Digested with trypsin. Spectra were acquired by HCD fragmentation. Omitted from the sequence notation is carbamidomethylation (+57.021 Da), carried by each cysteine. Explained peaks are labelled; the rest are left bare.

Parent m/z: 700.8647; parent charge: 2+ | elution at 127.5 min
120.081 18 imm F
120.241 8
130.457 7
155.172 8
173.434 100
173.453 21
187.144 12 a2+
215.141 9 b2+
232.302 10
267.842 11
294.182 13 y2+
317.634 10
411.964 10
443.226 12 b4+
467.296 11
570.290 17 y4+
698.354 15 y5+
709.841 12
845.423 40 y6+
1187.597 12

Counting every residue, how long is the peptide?
Peptide length = 11 residues.

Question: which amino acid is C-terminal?
The residue is lysine (K).

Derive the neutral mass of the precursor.
1399.715 Da, found by subtracting 1.00728 from the m/z and multiplying the difference by 2.

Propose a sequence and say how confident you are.
ITNNLFQFEFK (prob. 0.99)

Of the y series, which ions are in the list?
y2, y4, y5 and y6.

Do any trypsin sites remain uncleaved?
No missed sites.

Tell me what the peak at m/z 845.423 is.
It is y6+ at m/z 845.423: the last 6 residues (FQFEFK), charge 1+.

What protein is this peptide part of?
Leucine-zipper-like transcriptional regulator 1 (Lztr1, Q9CQ33), residues 248 to 258.